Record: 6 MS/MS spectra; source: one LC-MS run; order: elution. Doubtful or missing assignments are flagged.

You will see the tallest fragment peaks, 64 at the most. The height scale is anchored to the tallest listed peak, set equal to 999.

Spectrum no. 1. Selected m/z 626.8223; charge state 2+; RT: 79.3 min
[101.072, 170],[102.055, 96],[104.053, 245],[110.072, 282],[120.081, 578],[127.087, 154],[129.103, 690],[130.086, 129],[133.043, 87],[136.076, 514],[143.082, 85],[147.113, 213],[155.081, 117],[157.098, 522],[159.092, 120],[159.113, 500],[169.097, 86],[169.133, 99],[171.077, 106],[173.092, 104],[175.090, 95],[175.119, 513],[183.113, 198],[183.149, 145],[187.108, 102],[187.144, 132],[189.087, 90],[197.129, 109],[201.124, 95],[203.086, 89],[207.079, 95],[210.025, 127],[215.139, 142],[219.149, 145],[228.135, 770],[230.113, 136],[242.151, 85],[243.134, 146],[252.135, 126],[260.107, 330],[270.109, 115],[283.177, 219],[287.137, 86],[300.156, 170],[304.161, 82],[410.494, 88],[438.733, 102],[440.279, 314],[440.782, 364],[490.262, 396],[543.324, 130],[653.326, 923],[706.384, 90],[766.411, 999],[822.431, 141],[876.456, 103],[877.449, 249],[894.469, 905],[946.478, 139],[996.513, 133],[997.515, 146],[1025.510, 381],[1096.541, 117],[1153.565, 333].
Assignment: VGAMQLYSVER, very high, 99%
Precursor mass error: +1.5 ppm
What each peak is:
[101.072, 170] (Imm-Q),[102.055, 96] (Imm-E),[104.053, 245] (Imm-M),[110.072, 282] (?),[120.081, 578] (?),[127.087, 154] (?),[129.103, 690] (a2+),[130.086, 129] (?),[133.043, 87] (?),[136.076, 514] (Imm-Y),[143.082, 85] (?),[147.113, 213] (?),[155.081, 117] (?),[157.098, 522] (b2+),[159.092, 120] (?),[159.113, 500] (SV-CO internal),[169.097, 86] (SV-H2O internal),[169.133, 99] (?),[171.077, 106] (?),[173.092, 104] (?),[175.090, 95] (AM-CO internal),[175.119, 513] (y1+),[183.113, 198] (?),[183.149, 145] (?),[187.108, 102] (SV internal),[187.144, 132] (?),[189.087, 90] (?),[197.129, 109] (?),[201.124, 95] (?),[203.086, 89] (AM internal),[207.079, 95] (?),[210.025, 127] (?),[215.139, 142] (?),[219.149, 145] (?),[228.135, 770] (b3+),[230.113, 136] (?),[242.151, 85] (QL internal),[243.134, 146] (?),[252.135, 126] (?),[260.107, 330] (MQ internal),[270.109, 115] (?),[283.177, 219] (?),[287.137, 86] (y2-NH3+),[300.156, 170] (?),[304.161, 82] (y2+),[410.494, 88] (?),[438.733, 102] (y7-H2O++),[440.279, 314] (?),[440.782, 364] (?),[490.262, 396] (y4+),[543.324, 130] (?),[653.326, 923] (y5+),[706.384, 90] (?),[766.411, 999] (y6+),[822.431, 141] (?),[876.456, 103] (y7-H2O+),[877.449, 249] (y7-NH3+),[894.469, 905] (y7+),[946.478, 139] (?),[996.513, 133] (?),[997.515, 146] (?),[1025.510, 381] (y8+),[1096.541, 117] (y9+),[1153.565, 333] (y10+).

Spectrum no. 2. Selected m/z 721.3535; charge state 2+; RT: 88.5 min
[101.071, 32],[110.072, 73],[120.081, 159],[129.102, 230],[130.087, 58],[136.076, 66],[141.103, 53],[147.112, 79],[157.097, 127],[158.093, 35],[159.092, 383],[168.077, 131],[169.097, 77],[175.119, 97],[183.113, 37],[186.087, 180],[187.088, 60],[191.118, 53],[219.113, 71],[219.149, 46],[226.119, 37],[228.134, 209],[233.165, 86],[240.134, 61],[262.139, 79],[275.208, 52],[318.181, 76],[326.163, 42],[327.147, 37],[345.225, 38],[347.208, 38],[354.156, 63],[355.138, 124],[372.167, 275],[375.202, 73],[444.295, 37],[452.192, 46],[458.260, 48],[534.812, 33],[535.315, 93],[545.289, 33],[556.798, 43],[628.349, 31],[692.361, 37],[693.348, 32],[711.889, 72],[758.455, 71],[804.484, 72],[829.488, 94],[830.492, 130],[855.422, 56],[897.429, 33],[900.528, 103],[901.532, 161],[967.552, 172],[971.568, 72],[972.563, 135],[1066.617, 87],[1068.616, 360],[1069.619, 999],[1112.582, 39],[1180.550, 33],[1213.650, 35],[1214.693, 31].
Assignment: FIGMHYFSPVDK picked at isotope +1, high, 90%
What each peak is:
[101.071, 32] (?),[110.072, 73] (Imm-H),[120.081, 159] (Imm-F),[129.102, 230] (y1-H2O+),[130.087, 58] (y1-NH3+),[136.076, 66] (Imm-Y),[141.103, 53] (?),[147.112, 79] (y1+),[157.097, 127] (?),[158.093, 35] (?),[159.092, 383] (?),[168.077, 131] (?),[169.097, 77] (?),[175.119, 97] (?),[183.113, 37] (?),[186.087, 180] (?),[187.088, 60] (?),[191.118, 53] (?),[219.113, 71] (?),[219.149, 46] (?),[226.119, 37] (?),[228.134, 209] (?),[233.165, 86] (a2+),[240.134, 61] (?),[262.139, 79] (y2+),[275.208, 52] (?),[318.181, 76] (b3+),[326.163, 42] (?),[327.147, 37] (?),[345.225, 38] (?),[347.208, 38] (?),[354.156, 63] (?),[355.138, 124] (?),[372.167, 275] (?),[375.202, 73] (?),[444.295, 37] (?),[452.192, 46] (?),[458.260, 48] (y4+),[534.812, 33] (?),[535.315, 93] (?),[545.289, 33] (y5+),[556.798, 43] (?),[628.349, 31] (?),[692.361, 37] (y6+),[693.348, 32] (?),[711.889, 72] (?),[758.455, 71] (?),[804.484, 72] (?),[829.488, 94] (?),[830.492, 130] (?),[855.422, 56] (y7+),[897.429, 33] (?),[900.528, 103] (?),[901.532, 161] (?),[967.552, 172] (?),[971.568, 72] (?),[972.563, 135] (?),[1066.617, 87] (?),[1068.616, 360] (?),[1069.619, 999] (?),[1112.582, 39] (?),[1180.550, 33] (y10+),[1213.650, 35] (?),[1214.693, 31] (?).

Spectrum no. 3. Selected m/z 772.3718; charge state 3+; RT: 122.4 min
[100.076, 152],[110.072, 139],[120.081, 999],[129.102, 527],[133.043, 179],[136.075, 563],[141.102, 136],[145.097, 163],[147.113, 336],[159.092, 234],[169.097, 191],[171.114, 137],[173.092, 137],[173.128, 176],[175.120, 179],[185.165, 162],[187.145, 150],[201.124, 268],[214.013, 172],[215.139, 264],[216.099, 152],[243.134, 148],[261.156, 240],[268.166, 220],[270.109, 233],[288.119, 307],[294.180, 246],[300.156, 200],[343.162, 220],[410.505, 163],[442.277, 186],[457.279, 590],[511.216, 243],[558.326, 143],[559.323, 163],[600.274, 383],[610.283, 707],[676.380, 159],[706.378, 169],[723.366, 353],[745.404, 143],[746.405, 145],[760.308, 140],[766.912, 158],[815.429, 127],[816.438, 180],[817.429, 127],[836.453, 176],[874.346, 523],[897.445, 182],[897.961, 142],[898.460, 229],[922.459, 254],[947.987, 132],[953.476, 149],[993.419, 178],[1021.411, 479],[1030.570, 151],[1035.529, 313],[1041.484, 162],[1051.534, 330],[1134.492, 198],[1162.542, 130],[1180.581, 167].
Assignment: RDDNVC(+57.02)NFLEGGTLIGGSDFK picked at isotope +1, high, 90%
What each peak is:
[100.076, 152] (?),[110.072, 139] (?),[120.081, 999] (Imm-F),[129.102, 527] (y1-H2O+),[133.043, 179] (Imm-C(cam)),[136.075, 563] (?),[141.102, 136] (?),[145.097, 163] (?),[147.113, 336] (y1+),[159.092, 234] (?),[169.097, 191] (?),[171.114, 137] (?),[173.092, 137] (?),[173.128, 176] (?),[175.120, 179] (?),[185.165, 162] (?),[187.145, 150] (?),[201.124, 268] (?),[214.013, 172] (?),[215.139, 264] (?),[216.099, 152] (GGT internal),[243.134, 148] (?),[261.156, 240] (?),[268.166, 220] (?),[270.109, 233] (?),[288.119, 307] (?),[294.180, 246] (y2+),[300.156, 200] (LEG internal),[343.162, 220] (?),[410.505, 163] (?),[442.277, 186] (?),[457.279, 590] (?),[511.216, 243] (b8++),[558.326, 143] (?),[559.323, 163] (?),[600.274, 383] (b5+),[610.283, 707] (y6+),[676.380, 159] (?),[706.378, 169] (?),[723.366, 353] (y7+),[745.404, 143] (?),[746.405, 145] (?),[760.308, 140] (b6+),[766.912, 158] (?),[815.429, 127] (?),[816.438, 180] (?),[817.429, 127] (?),[836.453, 176] (y8+),[874.346, 523] (b7+),[897.445, 182] (?),[897.961, 142] (?),[898.460, 229] (?),[922.459, 254] (?),[947.987, 132] (?),[953.476, 149] (?),[993.419, 178] (a8+),[1021.411, 479] (b8+),[1030.570, 151] (?),[1035.529, 313] (?),[1041.484, 162] (?),[1051.534, 330] (y11+),[1134.492, 198] (b9+),[1162.542, 130] (?),[1180.581, 167] (y12+).

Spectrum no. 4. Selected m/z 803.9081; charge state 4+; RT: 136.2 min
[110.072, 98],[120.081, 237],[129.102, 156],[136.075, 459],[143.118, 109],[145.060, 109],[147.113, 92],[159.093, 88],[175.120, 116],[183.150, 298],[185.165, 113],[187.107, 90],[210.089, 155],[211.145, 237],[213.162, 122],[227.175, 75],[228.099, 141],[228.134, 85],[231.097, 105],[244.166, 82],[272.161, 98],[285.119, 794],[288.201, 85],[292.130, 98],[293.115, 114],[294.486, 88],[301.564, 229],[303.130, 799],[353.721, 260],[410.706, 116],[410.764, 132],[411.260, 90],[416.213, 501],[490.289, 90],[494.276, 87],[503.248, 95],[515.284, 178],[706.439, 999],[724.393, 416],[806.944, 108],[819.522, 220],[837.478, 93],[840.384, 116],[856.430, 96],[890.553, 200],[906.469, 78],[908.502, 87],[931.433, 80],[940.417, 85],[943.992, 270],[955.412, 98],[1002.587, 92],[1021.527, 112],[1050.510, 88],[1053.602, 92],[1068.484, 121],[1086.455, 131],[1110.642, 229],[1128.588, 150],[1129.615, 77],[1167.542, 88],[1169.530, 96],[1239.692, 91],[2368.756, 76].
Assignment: (+43.01)-TTGIVMDSGDGVSHTVPIYEGYALPHAILR, low, 40%
What each peak is:
[110.072, 98] (Imm-H),[120.081, 237] (?),[129.102, 156] (?),[136.075, 459] (Imm-Y),[143.118, 109] (?),[145.060, 109] (b1+),[147.113, 92] (?),[159.093, 88] (?),[175.120, 116] (y1+),[183.150, 298] (PI-CO internal),[185.165, 113] (IV-CO internal),[187.107, 90] (VS internal),[210.089, 155] (?),[211.145, 237] (PI internal),[213.162, 122] (IV internal),[227.175, 75] (IL internal),[228.099, 141] (b2-H2O+),[228.134, 85] (?),[231.097, 105] (?),[244.166, 82] (?),[272.161, 98] (TGI internal),[285.119, 794] (b3-H2O+),[288.201, 85] (y2+),[292.130, 98] (GYA internal),[293.115, 114] (?),[294.486, 88] (?),[301.564, 229] (?),[303.130, 799] (b3+),[353.721, 260] (y6++),[410.706, 116] (?),[410.764, 132] (?),[411.260, 90] (TVPI internal),[416.213, 501] (b4+),[490.289, 90] (?),[494.276, 87] (?),[503.248, 95] (PIYE internal),[515.284, 178] (b5+),[706.439, 999] (y6+),[724.393, 416] (?),[806.944, 108] (y14++),[819.522, 220] (y7+),[837.478, 93] (?),[840.384, 116] (b17-H2O++),[856.430, 96] (y24+++),[890.553, 200] (y8+),[906.469, 78] (?),[908.502, 87] (?),[931.433, 80] (?),[940.417, 85] (?),[943.992, 270] (?),[955.412, 98] (?),[1002.587, 92] (?),[1021.527, 112] (?),[1050.510, 88] (?),[1053.602, 92] (y9+),[1068.484, 121] (?),[1086.455, 131] (?),[1110.642, 229] (y10+),[1128.588, 150] (?),[1129.615, 77] (?),[1167.542, 88] (?),[1169.530, 96] (?),[1239.692, 91] (y11+),[2368.756, 76] (?).

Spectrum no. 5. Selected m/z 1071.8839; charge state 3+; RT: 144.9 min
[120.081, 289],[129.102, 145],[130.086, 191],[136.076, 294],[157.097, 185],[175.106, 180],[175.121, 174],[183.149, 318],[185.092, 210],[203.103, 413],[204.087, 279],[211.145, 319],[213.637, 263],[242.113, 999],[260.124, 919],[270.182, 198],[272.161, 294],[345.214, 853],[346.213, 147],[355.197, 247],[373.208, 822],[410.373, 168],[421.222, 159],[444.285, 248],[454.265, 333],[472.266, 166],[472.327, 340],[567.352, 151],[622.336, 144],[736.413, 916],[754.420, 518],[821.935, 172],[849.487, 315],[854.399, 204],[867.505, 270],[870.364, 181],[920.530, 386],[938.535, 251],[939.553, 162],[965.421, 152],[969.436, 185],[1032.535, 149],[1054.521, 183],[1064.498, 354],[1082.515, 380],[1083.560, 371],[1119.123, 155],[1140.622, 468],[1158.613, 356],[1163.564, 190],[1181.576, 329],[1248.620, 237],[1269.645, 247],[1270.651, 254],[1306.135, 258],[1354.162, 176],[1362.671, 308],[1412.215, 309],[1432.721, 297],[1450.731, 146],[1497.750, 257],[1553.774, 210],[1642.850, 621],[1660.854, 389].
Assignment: TTGIVFDSGDGVSHVVPIYEGYALPHAIE(+14.02)R, very low, 35%
What each peak is:
[120.081, 289] (Imm-F),[129.102, 145] (GV-CO internal),[130.086, 191] (?),[136.076, 294] (Imm-Y),[157.097, 185] (GV internal),[175.106, 180] (a2+),[175.121, 174] (y1+),[183.149, 318] (PI-CO internal),[185.092, 210] (b2-H2O+),[203.103, 413] (b2+),[204.087, 279] (?),[211.145, 319] (PI internal),[213.637, 263] (?),[242.113, 999] (b3-H2O+),[260.124, 919] (b3+),[270.182, 198] (GIV internal),[272.161, 294] (TGI internal),[345.214, 853] (a4+),[346.213, 147] (?),[355.197, 247] (b4-H2O+),[373.208, 822] (b4+),[410.373, 168] (?),[421.222, 159] (?),[444.285, 248] (?),[454.265, 333] (b5-H2O+),[472.266, 166] (?),[472.327, 340] (?),[567.352, 151] (?),[622.336, 144] (y5-NH3+),[736.413, 916] (y6+),[754.420, 518] (?),[821.935, 172] (y14++),[849.487, 315] (y7+),[854.399, 204] (?),[867.505, 270] (?),[870.364, 181] (?),[920.530, 386] (y8+),[938.535, 251] (?),[939.553, 162] (?),[965.421, 152] (?),[969.436, 185] (?),[1032.535, 149] (?),[1054.521, 183] (?),[1064.498, 354] (?),[1082.515, 380] (?),[1083.560, 371] (?),[1119.123, 155] (?),[1140.622, 468] (y10+),[1158.613, 356] (?),[1163.564, 190] (?),[1181.576, 329] (?),[1248.620, 237] (?),[1269.645, 247] (y11+),[1270.651, 254] (y11+ 13C),[1306.135, 258] (?),[1354.162, 176] (?),[1362.671, 308] (y25-H2O++),[1412.215, 309] (y26-H2O++),[1432.721, 297] (y12+),[1450.731, 146] (?),[1497.750, 257] (y28-NH3++),[1553.774, 210] (b16-H2O+),[1642.850, 621] (y14+),[1660.854, 389] (?).

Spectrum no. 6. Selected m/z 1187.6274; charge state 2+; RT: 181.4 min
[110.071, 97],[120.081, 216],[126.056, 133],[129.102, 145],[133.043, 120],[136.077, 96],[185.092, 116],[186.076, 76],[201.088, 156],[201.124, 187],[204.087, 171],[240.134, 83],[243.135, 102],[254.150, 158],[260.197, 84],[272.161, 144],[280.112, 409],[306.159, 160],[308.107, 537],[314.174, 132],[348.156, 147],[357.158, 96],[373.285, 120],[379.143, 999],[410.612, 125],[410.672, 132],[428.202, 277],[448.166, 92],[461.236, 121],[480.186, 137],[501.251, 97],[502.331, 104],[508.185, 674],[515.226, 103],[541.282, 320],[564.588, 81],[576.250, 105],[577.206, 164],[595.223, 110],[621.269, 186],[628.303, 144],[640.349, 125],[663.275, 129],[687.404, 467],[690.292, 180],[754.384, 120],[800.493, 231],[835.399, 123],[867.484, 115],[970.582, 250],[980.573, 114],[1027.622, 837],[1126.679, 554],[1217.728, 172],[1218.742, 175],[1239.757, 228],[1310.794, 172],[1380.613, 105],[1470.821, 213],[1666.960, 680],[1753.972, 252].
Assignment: C(+57.02)FAELSPVC(+71.04)AVVGGILGQEIIK, moderate, 70%
What each peak is:
[110.071, 97] (?),[120.081, 216] (Imm-F),[126.056, 133] (?),[129.102, 145] (y1-H2O+),[133.043, 120] (a1+),[136.077, 96] (?),[185.092, 116] (SP internal),[186.076, 76] (?),[201.088, 156] (AE internal),[201.124, 187] (LS internal),[204.087, 171] (?),[240.134, 83] (?),[243.135, 102] (EL internal),[254.150, 158] (?),[260.197, 84] (y2+),[272.161, 144] (?),[280.112, 409] (a2+),[306.159, 160] (?),[308.107, 537] (b2+),[314.174, 132] (AEL internal),[348.156, 147] (FAE internal),[357.158, 96] (?),[373.285, 120] (y3+),[379.143, 999] (b3+),[410.612, 125] (?),[410.672, 132] (?),[428.202, 277] (?),[448.166, 92] (?),[461.236, 121] (?),[480.186, 137] (?),[501.251, 97] (?),[502.331, 104] (y4+),[508.185, 674] (b4+),[515.226, 103] (?),[541.282, 320] (PVC(+71.04)AV internal),[564.588, 81] (?),[576.250, 105] (?),[577.206, 164] (?),[595.223, 110] (?),[621.269, 186] (b5+),[628.303, 144] (?),[640.349, 125] (PVC(+71.04)AVV internal),[663.275, 129] (?),[687.404, 467] (y6+),[690.292, 180] (b6-H2O+),[754.384, 120] (?),[800.493, 231] (y7+),[835.399, 123] (?),[867.484, 115] (?),[970.582, 250] (y9+),[980.573, 114] (?),[1027.622, 837] (y10+),[1126.679, 554] (y11+),[1217.728, 172] (?),[1218.742, 175] (?),[1239.757, 228] (?),[1310.794, 172] (?),[1380.613, 105] (?),[1470.821, 213] (y14+),[1666.960, 680] (y16+),[1753.972, 252] (y17+).

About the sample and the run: The origin of the sample is Dreissena rostriformis bugensis. Quagga mussels (Dreissena bugensis) were exposed for nine days to microplastic particles of polyamide, polyethylene terephthalate, polystyrene or polylactic acid, or to ground mussel shell as a natural particle control. Behaviour, antioxidant enzyme activity and the digestive gland proteome were compared between exposure groups. Sample details: material: digestive gland. Digestion enzyme: trypsin. Acquired on Q Exactive HF-X.